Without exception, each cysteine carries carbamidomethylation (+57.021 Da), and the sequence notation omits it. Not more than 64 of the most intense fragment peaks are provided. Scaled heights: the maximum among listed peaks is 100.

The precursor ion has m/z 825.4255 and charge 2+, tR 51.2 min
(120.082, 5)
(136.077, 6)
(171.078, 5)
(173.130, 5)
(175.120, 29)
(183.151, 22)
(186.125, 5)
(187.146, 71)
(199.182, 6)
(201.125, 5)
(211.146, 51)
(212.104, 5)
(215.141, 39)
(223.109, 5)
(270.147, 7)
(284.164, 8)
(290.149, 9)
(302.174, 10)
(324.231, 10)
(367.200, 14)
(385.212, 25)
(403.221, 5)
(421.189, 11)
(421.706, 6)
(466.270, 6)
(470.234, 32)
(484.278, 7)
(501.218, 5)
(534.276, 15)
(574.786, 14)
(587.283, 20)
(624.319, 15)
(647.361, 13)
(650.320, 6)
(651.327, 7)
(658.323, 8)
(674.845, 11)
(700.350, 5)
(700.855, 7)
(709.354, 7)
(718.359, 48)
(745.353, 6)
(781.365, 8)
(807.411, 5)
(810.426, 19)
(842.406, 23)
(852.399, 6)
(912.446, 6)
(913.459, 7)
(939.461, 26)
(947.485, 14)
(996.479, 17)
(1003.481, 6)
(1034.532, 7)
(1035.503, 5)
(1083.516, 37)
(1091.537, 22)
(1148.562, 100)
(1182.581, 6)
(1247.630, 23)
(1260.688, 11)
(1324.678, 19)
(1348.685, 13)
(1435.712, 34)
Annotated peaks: 175.12 [y1 +R]; 290.15 [y2 +D]; 421.19 [y3 +M]; 534.28 [y4 +L]; 647.36 [y5 +L]; 810.43 [y6 +Y]; 947.49 [y7 +H]; 1091.54 [y9 +GS]; 1148.56 [y10 +G]; 574.79 [y10^2]; 1247.63 [y11 +V]; 624.32 [y11^2]; 1348.69 [y12 +T]; 674.85 [y12^2]; 1435.71 [y13 +S]; 718.36 [y13^2]; 215.14 [b2 +TI]; 302.17 [b3 +S]; 403.22 [b4 +T]; 709.35 [y13-18^2]; 284.16 [b3-18]; 385.21 [b4-18]; 484.28 [b5-18]; 187.15 [a2]; 173.13 [internal IS-28]; 201.13 [internal IS]; 136.08 [Imm-Y]
Match: TISTVGGSHYLLMDR
Probability: 99%
Monoisotopic mass: 1648.8243 Da
Precursor mass error: +7.4 ppm
Explained intensity: 57%
Taxon: Homo sapiens
Observed mass: 1648.836 Da
Order not shown by the fragments: T1-I2, G7-S8

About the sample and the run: The sample analysed here came from Homo sapiens. Method used for fragmentation: HCD.